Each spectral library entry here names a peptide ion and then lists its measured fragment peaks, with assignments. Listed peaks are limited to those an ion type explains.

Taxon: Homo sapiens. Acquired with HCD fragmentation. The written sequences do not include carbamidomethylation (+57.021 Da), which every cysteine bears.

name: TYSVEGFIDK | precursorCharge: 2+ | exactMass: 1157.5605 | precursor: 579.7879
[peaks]
894.45 = 339 (y8), 807.42 = 78 (y7), 708.35 = 140 (y6), 690.35 = 32 (y6-H2O), 522.29 = 56 (y4), 447.22 = 17 (int EGFI)
433.21 = 43 (b4-H2O), 375.22 = 121 (y3), 373.17 = 53 (int SVEG), 352.15 = 28 (b3), 334.14 = 140 (b3-H2O), 318.18 = 15 (int GFI)
316.15 = 23 (int SVE), 298.14 = 11 (int SVE-H2O), 286.14 = 24 (int VEG), 265.12 = 118 (b2), 262.14 = 169 (y2), 251.10 = 18 (int YS)
244.13 = 24 (y2-H2O), 237.12 = 999 (a2), 233.09 = 14 (int YS-H2O), 229.12 = 36 (int VE), 223.11 = 18 (int YS-CO), 205.10 = 23 (int GF)
201.12 = 11 (int VE-CO), 187.11 = 44 (int SV), 187.07 = 15 (int EG), 177.10 = 20 (int GF-CO), 159.11 = 52 (int SV-CO), 147.11 = 68 (y1)
136.08 = 207 (imm(Y)), 130.09 = 38 (y1-NH3), 129.10 = 65 (y1-H2O), 120.08 = 72 (imm(F))
//
Match probability: 99%

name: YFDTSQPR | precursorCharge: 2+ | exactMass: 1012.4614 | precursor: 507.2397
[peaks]
850.41 = 248 (y7), 832.40 = 29 (y7-H2O), 703.34 = 999 (y6), 685.33 = 81 (y6-H2O), 588.31 = 359 (y5), 570.30 = 12 (y5-H2O)
487.26 = 130 (y4), 426.17 = 32 (b3), 416.70 = 16 (y7-H2O 2+), 400.23 = 50 (y3), 311.14 = 74 (b2), 283.14 = 624 (a2)
272.17 = 85 (y2), 263.10 = 22 (int FD), 255.15 = 86 (y2-NH3), 235.11 = 11 (int FD-CO), 217.08 = 23 (int DT), 175.12 = 25 (y1)
136.08 = 679 (imm(Y)), 120.08 = 200 (imm(F))
//
Match probability: 99%

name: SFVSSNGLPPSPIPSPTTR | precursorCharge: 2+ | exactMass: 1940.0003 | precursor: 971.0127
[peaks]
1320.74 = 46 (y13 isotope), 1319.74 = 36 (y13), 1262.71 = 27 (y12), 1149.63 = 999 (y11), 1132.61 = 26 (y11-NH3), 1052.58 = 65 (y10)
955.53 = 29 (y9), 868.50 = 98 (y8), 792.40 = 29 (b8), 775.37 = 39 (b8-NH3), 774.38 = 28 (b8-H2O), 764.40 = 17 (a8)
679.31 = 34 (b7), 662.29 = 36 (b7-NH3), 661.30 = 27 (b7-H2O), 658.36 = 208 (y6), 575.32 = 332 (y11 2+), 492.28 = 82 (int PPSPI)
474.27 = 42 (y4), 421.21 = 22 (b4), 334.18 = 40 (b3), 282.15 = 23 (int PPS), 235.11 = 77 (b2), 207.11 = 62 (a2)
187.11 = 18 (int VS), 175.12 = 17 (y1)
//
Match probability: 99%

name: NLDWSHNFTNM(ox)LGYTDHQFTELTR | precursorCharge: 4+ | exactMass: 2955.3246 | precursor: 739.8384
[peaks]
1467.69 = 205 (y12), 1247.60 = 149 (y10), 1146.56 = 153 (y9), 1031.52 = 196 (y8), 894.47 = 310 (y7), 864.40 = 50 (y14 2+)
790.89 = 157 (y13 2+), 766.41 = 475 (y6), 734.85 = 402 (y12 2+ isotope), 734.35 = 262 (y12 2+), 725.84 = 81 (y12-NH3 2+), 725.34 = 74 (y12-H2O 2+)
705.83 = 97 (y11 2+), 689.29 = 49 (b11 2+ isotope), 688.78 = 47 (b11 2+), 624.30 = 105 (y10 2+), 619.34 = 206 (y5), 573.78 = 44 (y9 2+)
518.29 = 86 (y4), 516.77 = 165 (y8 2+ isotope), 516.27 = 143 (y8 2+), 389.25 = 130 (y3), 343.16 = 82 (b3), 326.13 = 54 (b3-NH3)
302.11 = 45 (int DW), 276.17 = 72 (y2), 274.12 = 84 (int WS), 262.09 = 81 (int NM(ox)), 261.13 = 47 (int M(ox)L), 252.11 = 51 (int HN)
249.12 = 42 (int FT), 228.13 = 267 (b2), 225.10 = 159 (int SH), 221.09 = 44 (int GY), 216.10 = 46 (int TN), 211.11 = 84 (b2-NH3)
200.14 = 999 (a2), 193.10 = 94 (int GY-CO), 175.12 = 184 (y1), 159.09 = 127 (imm(W)), 136.08 = 153 (imm(Y)), 120.08 = 177 (imm(F))
110.07 = 213 (imm(H))
//
Match probability: 99%